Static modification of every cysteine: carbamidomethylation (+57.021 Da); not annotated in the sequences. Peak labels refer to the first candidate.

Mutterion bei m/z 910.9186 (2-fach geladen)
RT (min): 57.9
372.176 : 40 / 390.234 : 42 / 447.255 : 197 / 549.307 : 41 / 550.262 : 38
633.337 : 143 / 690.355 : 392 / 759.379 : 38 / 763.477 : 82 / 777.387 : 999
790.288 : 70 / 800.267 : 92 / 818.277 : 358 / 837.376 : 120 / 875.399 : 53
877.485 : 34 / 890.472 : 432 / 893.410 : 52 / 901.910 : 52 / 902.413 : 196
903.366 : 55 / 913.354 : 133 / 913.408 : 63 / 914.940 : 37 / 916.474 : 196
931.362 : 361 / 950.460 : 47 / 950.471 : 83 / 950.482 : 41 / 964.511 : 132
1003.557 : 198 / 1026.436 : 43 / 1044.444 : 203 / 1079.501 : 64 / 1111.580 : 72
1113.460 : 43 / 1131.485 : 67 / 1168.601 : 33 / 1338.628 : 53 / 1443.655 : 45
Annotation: y9 (964.511); y10 (1111.580); precursor-H2O(2+) (901.910); y13 (1443.655); y5 (549.307); y8 (877.485); y11 (1168.601)
Proposed peptide: TFEDCGFSSQIMSAIK 90%
Mods: only the fixed ones | Formula: C78H121N19O27S2 | Mass error: +5.8 ppm | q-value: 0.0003

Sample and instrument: Sample organism: Arabidopsis thaliana. The study asks how the kinetochore protein KNL2 is degraded in Arabidopsis and tests the role of the APC/C ubiquitin ligase. Tagged KNL2 was affinity-purified from Arabidopsis suspension cells, and the co-purified proteins were identified by gel-based LC-MS/MS to find interaction partners, including ubiquitin-pathway proteins. Sample conditions: extract: IgG bead affinity purification, in-gel tryptic digest. Peptides were produced with trypsin as the protease. Data acquired on maXis.